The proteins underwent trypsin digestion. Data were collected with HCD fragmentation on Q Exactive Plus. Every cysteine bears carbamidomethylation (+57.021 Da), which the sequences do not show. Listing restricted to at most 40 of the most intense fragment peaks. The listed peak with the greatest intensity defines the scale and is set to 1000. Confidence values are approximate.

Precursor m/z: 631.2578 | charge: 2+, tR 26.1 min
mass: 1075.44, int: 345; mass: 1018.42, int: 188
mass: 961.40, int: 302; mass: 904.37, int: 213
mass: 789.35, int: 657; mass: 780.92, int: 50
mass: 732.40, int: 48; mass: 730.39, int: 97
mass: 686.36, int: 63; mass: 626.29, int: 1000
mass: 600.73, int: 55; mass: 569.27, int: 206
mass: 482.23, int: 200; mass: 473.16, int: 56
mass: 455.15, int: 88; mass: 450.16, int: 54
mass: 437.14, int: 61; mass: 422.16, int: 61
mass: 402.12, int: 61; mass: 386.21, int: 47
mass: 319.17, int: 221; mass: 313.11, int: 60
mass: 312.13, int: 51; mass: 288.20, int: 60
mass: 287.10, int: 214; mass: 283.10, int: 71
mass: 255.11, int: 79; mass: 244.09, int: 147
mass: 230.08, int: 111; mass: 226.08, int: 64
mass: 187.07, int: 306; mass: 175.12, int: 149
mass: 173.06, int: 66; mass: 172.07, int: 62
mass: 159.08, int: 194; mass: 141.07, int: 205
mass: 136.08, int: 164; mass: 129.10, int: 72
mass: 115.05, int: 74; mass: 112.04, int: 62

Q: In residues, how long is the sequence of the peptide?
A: The peptide has 13 residues.

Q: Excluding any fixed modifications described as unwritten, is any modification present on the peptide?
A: Negative.

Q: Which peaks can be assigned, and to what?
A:
| m/z | ion |
|---|---|
| 175.12 | y1+ +R |
| 319.17 | y3+ +GS |
| 482.23 | y4+ +Y |
| 569.27 | y5+ +S |
| 626.29 | y6+ +G |
| 789.35 | y7+ +Y |
| 904.37 | y8+ +D |
| 961.40 | y9+ +G |
| 1018.42 | y10+ +G |
| 1075.44 | y11+ +G |
| 187.07 | b2+ +AD |
| 244.09 | b3+ +G |
| 473.16 | b6+ +GGD |
| 226.08 | b3-H2O+ |
| 283.10 | b4-H2O+ |
| 455.15 | b6-H2O+ |
| 159.08 | a2+ |
| 115.05 | GG internal |
| 172.07 | GGG internal |
| 173.06 | DG internal |
| 230.08 | DGG internal |
| 287.10 | DGGG internal |
| 136.08 | imm. Y |

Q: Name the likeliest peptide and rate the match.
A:
#1 ADGGGDYGSYGSR (near certain)